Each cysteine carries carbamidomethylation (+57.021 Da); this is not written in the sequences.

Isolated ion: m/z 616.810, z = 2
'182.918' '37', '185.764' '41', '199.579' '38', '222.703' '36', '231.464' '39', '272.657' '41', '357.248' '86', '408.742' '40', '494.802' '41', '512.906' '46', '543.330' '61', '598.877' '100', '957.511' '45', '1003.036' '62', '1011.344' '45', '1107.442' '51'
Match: GSMDLWWPLK
P(correct): 0.90
Modifications: none
Calculated monoisotopic mass: 1231.6060 Da
Intensity explained: 24%
Backbone bonds with an ion: 3 of 9
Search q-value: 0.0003
Source protein: tRNA-splicing endonuclease subunit sen54-like protein (CTHT_0005240, G0RY34)
Labelled peaks:
ion	m/z
y3	357.248
y4	543.330
y7	957.511

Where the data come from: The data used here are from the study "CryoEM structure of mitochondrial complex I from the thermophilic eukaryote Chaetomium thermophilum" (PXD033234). The sample was prepared from Thermochaetoides thermophila. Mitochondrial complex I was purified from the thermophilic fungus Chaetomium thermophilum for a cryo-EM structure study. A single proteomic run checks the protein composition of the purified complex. Experimental condition: material: purified mitochondrial complex I. The proteins had been digested by trypsin. Instrument and fragmentation method: Orbitrap Fusion Lumos, HCD.